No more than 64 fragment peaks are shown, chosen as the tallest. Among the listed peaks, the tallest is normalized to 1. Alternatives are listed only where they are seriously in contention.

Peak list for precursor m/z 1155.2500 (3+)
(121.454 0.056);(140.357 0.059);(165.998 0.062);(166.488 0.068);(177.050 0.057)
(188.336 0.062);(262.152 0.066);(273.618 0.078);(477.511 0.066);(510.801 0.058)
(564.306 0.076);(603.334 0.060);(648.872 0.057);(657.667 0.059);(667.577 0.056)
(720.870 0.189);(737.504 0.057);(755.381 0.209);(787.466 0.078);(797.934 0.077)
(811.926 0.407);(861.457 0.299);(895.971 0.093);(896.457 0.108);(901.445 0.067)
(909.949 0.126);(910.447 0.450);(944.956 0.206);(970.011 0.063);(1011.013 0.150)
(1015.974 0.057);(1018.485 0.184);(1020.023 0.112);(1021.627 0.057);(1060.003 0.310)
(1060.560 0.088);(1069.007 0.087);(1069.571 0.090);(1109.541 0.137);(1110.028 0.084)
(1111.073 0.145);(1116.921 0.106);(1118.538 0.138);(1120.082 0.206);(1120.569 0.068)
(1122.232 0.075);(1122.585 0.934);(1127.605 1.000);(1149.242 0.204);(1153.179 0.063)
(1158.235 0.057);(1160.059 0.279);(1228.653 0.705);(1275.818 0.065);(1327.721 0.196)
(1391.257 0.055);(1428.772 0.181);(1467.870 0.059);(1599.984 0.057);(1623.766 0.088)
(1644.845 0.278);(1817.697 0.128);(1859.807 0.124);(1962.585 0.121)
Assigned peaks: no assignments
Ranking: unidentified
Measured neutral mass: 3462.728 Da

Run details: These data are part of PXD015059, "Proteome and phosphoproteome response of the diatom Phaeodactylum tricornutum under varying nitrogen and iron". Sample origin: Phaeodactylum tricornutum. Sample conditions: material: cells; fraction: fraction 2. The measurements were made on LTQ Orbitrap Velos.